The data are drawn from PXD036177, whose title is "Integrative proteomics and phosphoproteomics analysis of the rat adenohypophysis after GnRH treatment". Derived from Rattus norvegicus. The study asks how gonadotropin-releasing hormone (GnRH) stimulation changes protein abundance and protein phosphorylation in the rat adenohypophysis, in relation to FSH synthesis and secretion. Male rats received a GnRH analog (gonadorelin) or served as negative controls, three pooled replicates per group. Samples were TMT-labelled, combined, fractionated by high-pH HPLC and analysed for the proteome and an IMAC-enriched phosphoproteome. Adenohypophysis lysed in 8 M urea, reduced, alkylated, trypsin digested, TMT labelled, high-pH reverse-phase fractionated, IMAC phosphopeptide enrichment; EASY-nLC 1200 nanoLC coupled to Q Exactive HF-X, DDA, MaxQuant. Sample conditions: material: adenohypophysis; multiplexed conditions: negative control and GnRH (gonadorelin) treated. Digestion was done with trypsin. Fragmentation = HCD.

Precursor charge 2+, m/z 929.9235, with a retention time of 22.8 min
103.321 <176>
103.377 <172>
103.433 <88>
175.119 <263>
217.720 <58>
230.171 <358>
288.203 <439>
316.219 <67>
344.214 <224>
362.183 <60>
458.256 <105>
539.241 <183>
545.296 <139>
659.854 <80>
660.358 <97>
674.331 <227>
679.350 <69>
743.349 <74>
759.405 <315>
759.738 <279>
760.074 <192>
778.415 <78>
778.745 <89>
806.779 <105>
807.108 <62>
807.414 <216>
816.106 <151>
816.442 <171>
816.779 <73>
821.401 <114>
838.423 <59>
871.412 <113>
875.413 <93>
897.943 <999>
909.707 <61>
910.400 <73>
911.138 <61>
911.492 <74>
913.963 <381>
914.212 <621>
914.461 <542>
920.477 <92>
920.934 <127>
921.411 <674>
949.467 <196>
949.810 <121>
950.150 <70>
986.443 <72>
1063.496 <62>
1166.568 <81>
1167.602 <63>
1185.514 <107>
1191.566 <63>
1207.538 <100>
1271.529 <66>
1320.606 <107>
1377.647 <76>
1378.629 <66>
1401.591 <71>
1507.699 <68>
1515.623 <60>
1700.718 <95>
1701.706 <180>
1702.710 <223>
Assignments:
m/z 921.411: prec-NH3++
m/z 230.171: tag ion
m/z 175.119: y1
m/z 674.331: b4
m/z 344.214: b1
m/z 949.467: b6
m/z 539.241: y4
m/z 545.296: b3
m/z 920.934: prec-H2O++
m/z 821.401: b5
m/z 1185.514: y9
m/z 1320.606: b9
m/z 458.256: b2
m/z 910.400: y7
m/z 1401.591: y11
m/z 316.219: a1
m/z 1191.566: b8
m/z 1063.496: b7
m/z 362.183: y3-NH3
m/z 1515.623: y12
Interpretation: [TMT6plex]-NNSEFQNQEC[Carbamidomethyl]GFR
Conf.: firm
Competing matches: none
Modified residues: a TMT 6/10/11-plex tag on the N-terminus and carbamidomethylation on C10
Share of listed intensity explained: 31%
Observed mass: 1857.832 Da
Residues whose order the peaks leave open: C10-F12